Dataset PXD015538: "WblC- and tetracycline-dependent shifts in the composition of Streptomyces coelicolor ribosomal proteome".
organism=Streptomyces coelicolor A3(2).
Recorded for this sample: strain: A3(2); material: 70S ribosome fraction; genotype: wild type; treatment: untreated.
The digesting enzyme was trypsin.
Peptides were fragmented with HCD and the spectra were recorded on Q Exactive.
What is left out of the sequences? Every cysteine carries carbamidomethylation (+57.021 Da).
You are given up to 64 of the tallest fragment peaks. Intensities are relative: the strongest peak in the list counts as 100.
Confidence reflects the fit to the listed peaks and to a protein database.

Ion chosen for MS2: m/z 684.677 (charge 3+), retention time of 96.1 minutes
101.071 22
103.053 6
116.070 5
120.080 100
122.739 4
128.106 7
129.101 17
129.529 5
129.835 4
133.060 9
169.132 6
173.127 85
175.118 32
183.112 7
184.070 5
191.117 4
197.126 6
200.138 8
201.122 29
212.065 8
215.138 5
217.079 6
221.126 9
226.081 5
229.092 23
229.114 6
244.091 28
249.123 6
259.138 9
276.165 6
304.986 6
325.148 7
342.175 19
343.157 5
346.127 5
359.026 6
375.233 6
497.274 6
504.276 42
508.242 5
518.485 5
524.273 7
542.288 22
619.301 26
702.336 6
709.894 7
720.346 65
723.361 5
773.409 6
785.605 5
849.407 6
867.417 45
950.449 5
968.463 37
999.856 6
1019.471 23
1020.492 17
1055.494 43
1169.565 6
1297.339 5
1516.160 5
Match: TVNNLVDQLSTFTDEVTR
Reliability: secure
Other candidates: -
Molecular formula: C87H142N24O33
Cleavages seen: 11 of 17
Source protein: Circadian input-output histidine kinase CikA (SCO5748, O86808)
Position in protein: 178-195
Order taken from the database: T1-V2, N3-L5, V6-L9
Fragment annotation:
immonium F: 120.080
a2: 173.127
y6: 720.346
y7: 867.417
y9: 1055.494
y4: 504.276
y8: 968.463
y1: 175.118
b2: 201.122
int(DQ): 244.091
y5: 619.301
int(NN): 229.092
b5: 542.288
immonium Q: 101.071
int(NNL): 342.175
int(TF-CO): 221.126
y2-NH3: 259.138
b2-H2O: 183.112
int(EV): 229.114
y3: 375.233
int(TF): 249.123
y7-H2O: 849.407
y2: 276.165
int(TD): 217.079
y6-H2O: 702.336
y8-H2O: 950.449
int(VDQ): 343.157